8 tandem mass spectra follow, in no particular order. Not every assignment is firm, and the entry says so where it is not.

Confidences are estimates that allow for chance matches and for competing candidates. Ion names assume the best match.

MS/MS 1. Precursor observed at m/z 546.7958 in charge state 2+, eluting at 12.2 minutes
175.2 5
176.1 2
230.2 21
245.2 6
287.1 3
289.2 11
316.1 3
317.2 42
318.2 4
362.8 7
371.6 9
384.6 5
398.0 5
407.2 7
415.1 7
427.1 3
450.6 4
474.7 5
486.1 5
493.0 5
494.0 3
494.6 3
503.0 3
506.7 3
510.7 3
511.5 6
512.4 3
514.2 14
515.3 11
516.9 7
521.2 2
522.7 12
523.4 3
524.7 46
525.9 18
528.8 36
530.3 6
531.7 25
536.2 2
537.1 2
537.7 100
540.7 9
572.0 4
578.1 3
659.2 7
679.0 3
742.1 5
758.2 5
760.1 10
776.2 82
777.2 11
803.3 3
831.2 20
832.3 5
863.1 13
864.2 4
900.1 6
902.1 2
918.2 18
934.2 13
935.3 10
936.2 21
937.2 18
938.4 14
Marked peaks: 521.2 [y5], 578.1 [y6 +G], 679.0 [y7 +T], 776.2 [y8 +P], 317.2 [b1 +[TMT6plex]-S], 572.0 [b4 +PTG], 659.2 [b5 +S], 760.1 [b6 +T], 831.2 [b7 +A], 918.2 [b8 +S], 503.0 [y5-18], 758.2 [y8-18], 803.3 [a7], 537.7 [precursor-18^2], 777.2 [y8 M+1], 832.3 [b7 M+1]
Best candidate: [TMT6plex]-SPTGSTASR (0.99)
Chemical formula: C41[13C]4H78N13[15N]O17
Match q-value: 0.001
From protein: CLIP-associating protein 1 (Clasp1, Q80TV8)
Taxon: Mus musculus

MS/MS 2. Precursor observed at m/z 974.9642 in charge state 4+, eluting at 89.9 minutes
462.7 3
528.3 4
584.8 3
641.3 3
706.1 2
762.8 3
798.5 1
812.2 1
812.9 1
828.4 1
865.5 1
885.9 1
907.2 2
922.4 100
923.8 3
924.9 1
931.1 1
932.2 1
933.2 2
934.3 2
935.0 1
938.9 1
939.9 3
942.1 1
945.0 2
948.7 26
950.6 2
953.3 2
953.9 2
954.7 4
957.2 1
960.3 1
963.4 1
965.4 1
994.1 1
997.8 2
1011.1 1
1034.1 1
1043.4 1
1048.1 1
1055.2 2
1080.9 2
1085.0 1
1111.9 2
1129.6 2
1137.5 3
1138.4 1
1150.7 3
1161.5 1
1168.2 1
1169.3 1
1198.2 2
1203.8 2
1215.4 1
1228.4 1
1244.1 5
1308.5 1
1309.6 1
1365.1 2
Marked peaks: 1137.5 [y19^2], 1244.1 [y22^2 +GGV], 462.7 [b5^2], 528.3 [b6^2 +M], 584.8 [b7^2 +L], 641.3 [b8^2 +L], 1150.7 [b7-18]
Best candidate: [TMT6plex]-QM[Oxidation]YQQMLLEGGVNQEDGPDQQQNLTEQFLNR (0.70); else [TMT6plex]-QMYQQM[Oxidation]LLEGGVNQEDGPDQQQNLTEQFLNR (0.20)
Localization is not certain.
From protein: WD repeat-containing protein 47 (Wdr47, Q8CGF6)
Taxon: Mus musculus

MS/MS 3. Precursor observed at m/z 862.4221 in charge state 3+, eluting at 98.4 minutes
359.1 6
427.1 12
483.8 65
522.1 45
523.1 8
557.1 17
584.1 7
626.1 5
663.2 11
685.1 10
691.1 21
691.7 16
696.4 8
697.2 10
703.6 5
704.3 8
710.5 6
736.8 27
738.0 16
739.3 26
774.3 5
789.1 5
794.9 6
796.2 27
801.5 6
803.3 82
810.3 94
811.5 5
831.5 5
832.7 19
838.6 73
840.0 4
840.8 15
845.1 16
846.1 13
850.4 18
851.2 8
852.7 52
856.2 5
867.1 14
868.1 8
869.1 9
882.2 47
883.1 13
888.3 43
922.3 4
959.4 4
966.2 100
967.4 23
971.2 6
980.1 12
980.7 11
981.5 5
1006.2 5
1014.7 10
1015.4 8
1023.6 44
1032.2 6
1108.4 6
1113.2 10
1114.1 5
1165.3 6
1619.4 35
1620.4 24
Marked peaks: 522.1 [y4], 685.1 [y5 +Y], 869.1 [y7 +PS], 966.2 [y8 +P], 483.8 [y8^2], 1113.2 [y9 +F], 557.1 [y9^2], 710.5 [y11^2 +C[Carbamidomethyl]F], 852.7 [y13^2 +PW], 359.1 [b1 +[TMT6plex]-E], 584.1 [b3 +PQ], 697.2 [b4 +I], 882.2 [b6 +GQ], 1165.3 [b8 +PW], 663.2 [b9^2 +C[Carbamidomethyl]], 736.8 [b10^2 +F], 1619.4 [b11 +F], 810.3 [b11^2], 1032.2 [b15^2], 1023.6 [b15-18^2], 856.2 [precursor-18^3], 523.1 [y4 M+1], 883.1 [b6 M+1], 967.4 [y8 M+1], 1114.1 [y9 M+1], 1620.4 [b11 M+1]
Best candidate: [TMT6plex]-EPQIGQPWC[Carbamidomethyl]FFPPSYPSYR (0.99)
Chemical formula: C120[13C]4H170N27[15N]O31S
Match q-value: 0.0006
From protein: Lysosomal alpha-glucosidase (Gaa, P70699)
Taxon: Mus musculus

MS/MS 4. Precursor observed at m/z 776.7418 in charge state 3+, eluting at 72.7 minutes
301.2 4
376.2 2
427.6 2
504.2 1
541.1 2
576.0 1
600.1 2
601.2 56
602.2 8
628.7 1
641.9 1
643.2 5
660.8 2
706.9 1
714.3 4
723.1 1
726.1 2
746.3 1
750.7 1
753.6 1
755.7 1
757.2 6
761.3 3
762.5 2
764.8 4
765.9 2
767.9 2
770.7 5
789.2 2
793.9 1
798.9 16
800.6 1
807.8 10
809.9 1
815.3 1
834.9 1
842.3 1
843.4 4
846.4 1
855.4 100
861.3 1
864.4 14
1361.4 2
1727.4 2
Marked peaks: 601.2 [y3 +PQK[TMT6plex]], 301.2 [y3^2], 714.3 [y4 +L], 757.2 [b10^2], 807.8 [b11^2 +T], 864.4 [b12^2 +L], 798.9 [b11-18^2], 855.4 [b12-18^2], 770.7 [precursor-18^3], 602.2 [y3 M+1]
Best candidate: [TMT6plex]-YQDYTNELQETLPQK[TMT6plex] (0.90)
Chemical formula: C98[13C]8H164N22[15N]2O34
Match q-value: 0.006
From protein: Serine/threonine-protein kinase TBK1 (Tbk1, Q9WUN2)
Taxon: Mus musculus

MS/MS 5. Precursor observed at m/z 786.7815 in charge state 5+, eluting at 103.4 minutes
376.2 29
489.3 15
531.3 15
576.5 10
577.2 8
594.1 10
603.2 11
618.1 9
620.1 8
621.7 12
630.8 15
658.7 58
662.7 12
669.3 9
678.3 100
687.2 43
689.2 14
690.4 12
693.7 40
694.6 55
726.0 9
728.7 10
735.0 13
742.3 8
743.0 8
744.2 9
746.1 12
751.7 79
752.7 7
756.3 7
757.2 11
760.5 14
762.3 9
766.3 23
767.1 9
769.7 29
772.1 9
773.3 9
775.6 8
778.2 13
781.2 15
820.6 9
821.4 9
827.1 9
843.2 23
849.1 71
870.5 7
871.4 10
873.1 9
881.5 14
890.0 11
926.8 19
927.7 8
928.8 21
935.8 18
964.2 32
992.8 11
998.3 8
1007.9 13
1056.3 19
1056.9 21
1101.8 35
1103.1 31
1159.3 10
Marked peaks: 489.3 [y2 +LK[TMT6plex]], 603.2 [y3 +N], 766.3 [y4 +Y], 735.0 [y10^2], 964.2 [y15^2], 689.2 [b4], 693.7 [b10^2], 376.2 [y1 or a2], 767.1 [y4 M+1]
Best candidate: [TMT6plex]-SSWVMTC[Carbamidomethyl]AYAPSGNYVAC[Carbamidomethyl]GGLDNIC[Carbamidomethyl]SIYNLK[TMT6plex] (0.90)
Chemical formula: C166[13C]8H267N41[15N]2O52S4
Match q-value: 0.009

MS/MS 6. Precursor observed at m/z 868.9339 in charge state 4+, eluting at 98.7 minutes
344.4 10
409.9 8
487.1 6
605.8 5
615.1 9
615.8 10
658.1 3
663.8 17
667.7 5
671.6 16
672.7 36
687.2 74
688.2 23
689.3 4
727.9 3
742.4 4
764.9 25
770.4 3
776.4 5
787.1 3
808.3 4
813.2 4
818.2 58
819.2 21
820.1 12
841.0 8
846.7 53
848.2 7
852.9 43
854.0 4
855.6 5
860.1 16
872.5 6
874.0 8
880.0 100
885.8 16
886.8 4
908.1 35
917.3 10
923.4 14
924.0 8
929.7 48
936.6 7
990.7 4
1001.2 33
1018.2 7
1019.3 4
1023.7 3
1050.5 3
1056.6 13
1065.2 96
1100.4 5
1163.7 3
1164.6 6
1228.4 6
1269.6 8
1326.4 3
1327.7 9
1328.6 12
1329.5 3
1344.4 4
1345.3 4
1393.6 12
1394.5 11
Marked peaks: 687.2 [y6], 344.4 [y6^2], 818.2 [y7 +M], 917.3 [y8 +V], 1018.2 [y9 +T], 1344.4 [y12 +PTQ], 672.7 [y12^2], 929.7 [y17^2], 487.1 [b3 +[TMT6plex]-AAD], 813.2 [b7], 615.1 [b10^2 +RFI], 671.6 [b11^2 +I], 764.9 [b13^2 +GE], 808.3 [b14^2 +S], 872.5 [b15^2 +Q], 908.1 [b16^2 +A], 1001.2 [b18^2 +GE], 1065.2 [b19^2 +Q], 1328.6 [b24^2], 1393.6 [b25^2 +M], 688.2 [y6 M+1], 819.2 [y7 M+1], 1019.3 [y9 M+1], 1345.3 [y12 M+1]
Best candidate: [TMT6plex]-AADGPGDRFIIGESQAGEQPTQTVMPGQVMR (0.99)
Chemical formula: C144[13C]4H239N42[15N]O49S2
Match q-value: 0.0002
From protein: Gephyrin (Gphn, Q8BUV3)
Taxon: Mus musculus

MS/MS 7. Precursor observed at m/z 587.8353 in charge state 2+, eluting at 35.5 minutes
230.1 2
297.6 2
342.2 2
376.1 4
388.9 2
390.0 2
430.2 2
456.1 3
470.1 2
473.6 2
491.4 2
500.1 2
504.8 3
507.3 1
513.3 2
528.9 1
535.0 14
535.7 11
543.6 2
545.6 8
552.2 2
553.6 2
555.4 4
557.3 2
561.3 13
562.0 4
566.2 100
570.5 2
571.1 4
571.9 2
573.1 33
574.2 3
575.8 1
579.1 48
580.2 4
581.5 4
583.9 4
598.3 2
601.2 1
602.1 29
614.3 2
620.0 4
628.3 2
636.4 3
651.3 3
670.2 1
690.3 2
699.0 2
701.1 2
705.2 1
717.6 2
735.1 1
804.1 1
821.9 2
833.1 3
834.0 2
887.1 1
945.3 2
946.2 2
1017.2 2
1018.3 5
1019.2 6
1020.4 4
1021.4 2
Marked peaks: 573.1 [y5], 602.1 [b4], 555.4 [y5-18], 579.1 [precursor-18^2], 574.2 [y5 M+1]
Best candidate: [TMT6plex]-SLGDSPTLR (0.80)

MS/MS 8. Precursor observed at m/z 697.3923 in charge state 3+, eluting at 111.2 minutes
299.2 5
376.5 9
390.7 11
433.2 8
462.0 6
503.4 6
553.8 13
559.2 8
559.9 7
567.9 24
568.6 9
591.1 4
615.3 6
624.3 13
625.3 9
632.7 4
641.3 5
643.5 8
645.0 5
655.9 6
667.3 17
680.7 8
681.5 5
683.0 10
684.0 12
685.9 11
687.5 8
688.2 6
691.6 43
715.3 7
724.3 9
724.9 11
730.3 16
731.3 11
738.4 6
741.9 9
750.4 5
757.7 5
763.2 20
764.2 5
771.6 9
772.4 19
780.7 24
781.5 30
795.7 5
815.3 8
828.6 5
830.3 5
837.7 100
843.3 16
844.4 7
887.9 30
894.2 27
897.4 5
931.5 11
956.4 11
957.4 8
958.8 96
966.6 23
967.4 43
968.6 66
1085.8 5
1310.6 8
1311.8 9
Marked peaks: 730.3 [y6], 843.3 [y7 +L], 956.4 [y8 +L], 1310.6 [y11 +PQE], 655.9 [y11^2], 887.9 [y14^2 +FC[Carbamidomethyl]R], 390.7 [b4^2], 503.4 [b6^2 +PQ], 567.9 [b7^2 +E], 680.7 [b9^2 +LL], 724.3 [b10^2 +S], 780.7 [b11^2 +L], 837.7 [b12^2 +L], 894.2 [b13^2 +I], 958.8 [b14^2 +E], 763.2 [b4-17], 615.3 [b8-18^2], 715.3 [b10-18^2], 624.3 [b8^2 or b3], 772.4 [b11-17^2 or b11-18^2], 691.6 [precursor-18^3], 764.2 [b4-17 M+1], 844.4 [y7 M+1], 957.4 [y8 M+1]
Best candidate: [TMT6plex]-SFC[Carbamidomethyl]RPQELLSLLIER (0.99)
Chemical formula: C90[13C]4H157N24[15N]O26S
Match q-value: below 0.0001

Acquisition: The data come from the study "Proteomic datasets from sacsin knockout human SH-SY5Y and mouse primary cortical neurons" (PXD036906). Sample source (organism): Mus musculus. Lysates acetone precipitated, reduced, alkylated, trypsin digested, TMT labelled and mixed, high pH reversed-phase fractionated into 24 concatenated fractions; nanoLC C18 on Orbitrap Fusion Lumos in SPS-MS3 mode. Cleavage enzyme: trypsin. Peptides were fragmented with CID. Low-resolution MS/MS; allow 0.5 m/z on fragment masses.